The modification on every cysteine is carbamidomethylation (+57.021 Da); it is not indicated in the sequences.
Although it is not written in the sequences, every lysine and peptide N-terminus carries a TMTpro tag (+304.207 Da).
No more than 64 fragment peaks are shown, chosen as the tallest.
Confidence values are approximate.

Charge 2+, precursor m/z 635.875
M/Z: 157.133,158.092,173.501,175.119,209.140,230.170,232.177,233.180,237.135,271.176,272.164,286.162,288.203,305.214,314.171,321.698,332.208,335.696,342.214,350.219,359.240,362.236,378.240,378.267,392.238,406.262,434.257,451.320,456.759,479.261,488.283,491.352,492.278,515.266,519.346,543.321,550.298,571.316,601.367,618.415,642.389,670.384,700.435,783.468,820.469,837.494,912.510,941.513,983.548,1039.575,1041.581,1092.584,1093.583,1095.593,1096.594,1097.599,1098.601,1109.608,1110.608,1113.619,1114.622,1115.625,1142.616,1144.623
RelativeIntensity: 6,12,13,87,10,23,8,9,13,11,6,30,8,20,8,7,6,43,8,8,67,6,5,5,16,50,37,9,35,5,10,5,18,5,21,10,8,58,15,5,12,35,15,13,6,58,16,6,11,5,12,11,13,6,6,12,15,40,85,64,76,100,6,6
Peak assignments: 175.119: y1 +R, 288.203: y2 +L, 359.240: y3 +A, 488.283: y4 +E, 601.367: y5 +I, 700.435: y6 +V, 837.494: y7 +H, 434.257: b1 +E, 571.316: b2 +H, 670.384: b3 +V, 783.468: b4 +I, 392.238: b4++, 912.510: b5 +E, 456.759: b5++, 983.548: b6 +A, 492.278: b6++, 158.092: y1-NH3, 271.176: y2-NH3, 342.214: y3-NH3, 820.469: y7-NH3, 406.262: a1, 543.321: a2, 642.389: a3, 209.140: internal HV-CO, 237.135: internal HV, 314.171: internal IEA, 350.219: internal HVI, 479.261: internal HVIE, 305.214: tag ion
Best candidate: EHVIEALR, probability 99%
PTMs: only the fixed ones
Molecular formula: C50[13C]7H96N14[15N]2O16
Matched intensity: 49%
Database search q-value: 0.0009
Order taken from the database: none

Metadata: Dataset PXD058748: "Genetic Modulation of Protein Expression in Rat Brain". This sample is of Rattus norvegicus origin. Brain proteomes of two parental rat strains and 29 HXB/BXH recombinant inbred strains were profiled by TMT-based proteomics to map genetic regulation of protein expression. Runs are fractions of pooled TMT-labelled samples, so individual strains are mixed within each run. Conditions of this sample: material: whole brain. Enzymatic digestion was performed using trypsin. Fragmentation by HCD; spectra measured on Orbitrap Fusion.